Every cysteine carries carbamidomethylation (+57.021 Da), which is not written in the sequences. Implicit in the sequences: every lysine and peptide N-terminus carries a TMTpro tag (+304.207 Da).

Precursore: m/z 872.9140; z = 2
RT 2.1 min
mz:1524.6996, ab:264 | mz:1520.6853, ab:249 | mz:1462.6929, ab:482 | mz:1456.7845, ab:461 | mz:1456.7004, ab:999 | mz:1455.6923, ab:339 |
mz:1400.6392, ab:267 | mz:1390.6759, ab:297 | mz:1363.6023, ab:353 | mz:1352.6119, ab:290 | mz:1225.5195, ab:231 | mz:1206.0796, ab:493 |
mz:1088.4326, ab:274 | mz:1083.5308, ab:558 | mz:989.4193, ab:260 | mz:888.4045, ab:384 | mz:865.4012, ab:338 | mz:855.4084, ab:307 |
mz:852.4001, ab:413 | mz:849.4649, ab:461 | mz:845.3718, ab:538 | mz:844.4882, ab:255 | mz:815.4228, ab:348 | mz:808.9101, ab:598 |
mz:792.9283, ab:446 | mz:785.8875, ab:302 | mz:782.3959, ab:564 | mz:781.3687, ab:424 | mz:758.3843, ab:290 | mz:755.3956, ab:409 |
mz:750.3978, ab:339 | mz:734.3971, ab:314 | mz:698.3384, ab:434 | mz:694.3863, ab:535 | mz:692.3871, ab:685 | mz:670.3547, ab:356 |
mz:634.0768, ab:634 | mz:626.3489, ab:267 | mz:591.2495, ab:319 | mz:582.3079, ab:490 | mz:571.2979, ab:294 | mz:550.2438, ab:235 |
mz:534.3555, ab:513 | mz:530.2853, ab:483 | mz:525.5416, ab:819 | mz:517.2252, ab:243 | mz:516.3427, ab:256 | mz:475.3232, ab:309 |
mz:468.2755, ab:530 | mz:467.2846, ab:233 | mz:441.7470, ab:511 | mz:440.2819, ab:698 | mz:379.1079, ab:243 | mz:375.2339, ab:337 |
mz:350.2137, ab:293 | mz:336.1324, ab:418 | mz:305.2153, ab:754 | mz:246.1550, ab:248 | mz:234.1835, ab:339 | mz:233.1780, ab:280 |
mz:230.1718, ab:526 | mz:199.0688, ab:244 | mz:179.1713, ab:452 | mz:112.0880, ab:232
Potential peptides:
1. YDDM(ox)AACM(ox)K	0.90
PTMs: oxidation on M4 and oxidation on M8 | Molecular formula: C60[13C]14H119N13[15N]4O24S3 | Calculated monoisotopic mass: 1743.8127 Da | Explained intensity: 20% | Backbone bonds with an ion: 4 of 8 | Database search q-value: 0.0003 | From protein: 14-3-3 protein zeta/delta (YWHAZ, P63104) | Residues: 19-27 | Protein's organism: Homo sapiens | Observed mass: 1743.813 Da
Ion assignments:
cleaved tag	305.2153
a_1	440.2819
b_1	468.2755
y_2-CH4SO	534.3555
y_3-CH4SO	694.3863
b_3	698.3384
y_3	758.3843
b_4-CH4SO	781.3687
b_4	845.3718
b_5-CH4SO	852.4001

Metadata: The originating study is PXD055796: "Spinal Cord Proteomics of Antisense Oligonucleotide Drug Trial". This one is from Homo sapiens. The sample: run type: fraction series; material: spinal cord tissue; extract: high-pH reversed-phase peptide fraction; fraction: 62. The digesting enzyme was trypsin. The spectra come from Orbitrap Astral, and fragmentation was by HCD.